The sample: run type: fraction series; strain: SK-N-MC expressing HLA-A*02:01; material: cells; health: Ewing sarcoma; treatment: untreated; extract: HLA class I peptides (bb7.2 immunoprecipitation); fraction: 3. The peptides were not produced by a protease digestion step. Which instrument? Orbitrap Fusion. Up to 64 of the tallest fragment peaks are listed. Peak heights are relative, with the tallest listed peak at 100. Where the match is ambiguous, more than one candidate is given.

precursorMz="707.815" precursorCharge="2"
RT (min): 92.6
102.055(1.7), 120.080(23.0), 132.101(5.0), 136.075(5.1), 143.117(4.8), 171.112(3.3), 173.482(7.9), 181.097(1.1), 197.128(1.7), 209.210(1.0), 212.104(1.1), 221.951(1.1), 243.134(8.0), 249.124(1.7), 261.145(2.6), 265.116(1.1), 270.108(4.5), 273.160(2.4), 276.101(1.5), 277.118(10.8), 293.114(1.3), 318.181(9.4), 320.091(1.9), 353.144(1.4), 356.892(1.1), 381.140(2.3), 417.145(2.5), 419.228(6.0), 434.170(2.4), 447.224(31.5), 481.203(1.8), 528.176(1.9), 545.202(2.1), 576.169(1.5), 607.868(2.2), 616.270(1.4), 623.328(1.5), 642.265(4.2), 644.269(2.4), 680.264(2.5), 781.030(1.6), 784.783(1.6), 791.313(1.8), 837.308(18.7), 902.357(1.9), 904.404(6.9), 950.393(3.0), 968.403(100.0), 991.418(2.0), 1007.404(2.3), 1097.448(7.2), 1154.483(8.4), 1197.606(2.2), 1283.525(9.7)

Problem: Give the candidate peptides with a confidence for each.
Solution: GLFEPGDM[+15.9949]QYEL (99%)

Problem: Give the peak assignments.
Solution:
  132.101 y1
  261.145 y2
  968.403 y8
  1097.448 y9
  171.112 b2
  318.181 b3
  447.224 b4
  991.418 b9
  1154.483 b10
  1283.525 b11
  243.134 y2-H2O
  904.404 y8-CH4SO
  950.393 y8-H2O
  143.117 a2
  419.228 a4
  249.124 FE-CO internal
  265.116 YE-CO internal
  270.108 PGD internal
  276.101 M[+15.9949]Q internal
  277.118 FE internal
  293.114 YE internal
  320.091 GDM[+15.9949] internal
  417.145 PGDM[+15.9949] internal
  545.202 PGDM[+15.9949]Q internal
  102.055 Imm-E
  120.080 Imm-F
  136.075 Imm-Y

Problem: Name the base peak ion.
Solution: Peak at m/z 968.403, assigned y8: the last 8 residues (PGDMQYEL), charge 1+.

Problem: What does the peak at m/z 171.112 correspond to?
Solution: m/z 171.112 is due to b2, that is, the first 2 residues (GL), charge 1+.

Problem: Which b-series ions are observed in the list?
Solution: b2, b3, b4, b9, b10 and b11.

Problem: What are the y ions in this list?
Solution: y1, y2, y8 and y9.